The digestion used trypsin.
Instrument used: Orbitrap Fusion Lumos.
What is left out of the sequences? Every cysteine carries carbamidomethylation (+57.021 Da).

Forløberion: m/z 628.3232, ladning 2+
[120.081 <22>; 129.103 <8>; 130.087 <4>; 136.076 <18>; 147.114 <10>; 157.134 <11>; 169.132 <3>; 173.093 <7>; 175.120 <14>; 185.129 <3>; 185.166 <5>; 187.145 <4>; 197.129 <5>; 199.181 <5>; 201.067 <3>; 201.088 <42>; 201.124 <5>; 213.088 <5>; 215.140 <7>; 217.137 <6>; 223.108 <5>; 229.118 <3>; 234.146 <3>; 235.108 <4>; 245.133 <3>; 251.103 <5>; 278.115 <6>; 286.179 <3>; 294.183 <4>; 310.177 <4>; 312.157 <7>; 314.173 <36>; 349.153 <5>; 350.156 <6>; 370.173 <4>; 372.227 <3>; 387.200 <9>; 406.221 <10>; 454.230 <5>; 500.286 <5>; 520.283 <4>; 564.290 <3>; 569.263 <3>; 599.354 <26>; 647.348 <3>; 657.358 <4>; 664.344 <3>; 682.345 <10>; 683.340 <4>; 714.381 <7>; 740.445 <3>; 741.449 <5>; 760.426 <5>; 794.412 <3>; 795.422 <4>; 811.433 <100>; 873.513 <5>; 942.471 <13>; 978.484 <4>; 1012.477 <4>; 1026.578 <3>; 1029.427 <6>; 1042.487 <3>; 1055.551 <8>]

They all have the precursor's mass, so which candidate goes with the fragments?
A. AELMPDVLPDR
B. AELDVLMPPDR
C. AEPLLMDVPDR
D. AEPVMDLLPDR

Answer: A
Matched b and y fragment ions: 11 for A, 6 for B, 4 for C and 5 for D.

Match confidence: high
Peak annotations:
- 175.120: y1
- 387.200: y3
- 500.286: y4
- 599.354: y5
- 714.381: y6
- 811.433: y7
- 406.221: y7++
- 942.471: y8
- 1055.551: y9
- 201.088: b2
- 314.173: b3
- 370.173: y3-NH3
- 794.412: y7-NH3
- 173.093: a2
- 286.179: a3
- 213.088: internal PD
- 217.137: internal LM-CO
- 245.133: internal LM
- 312.157: internal PDV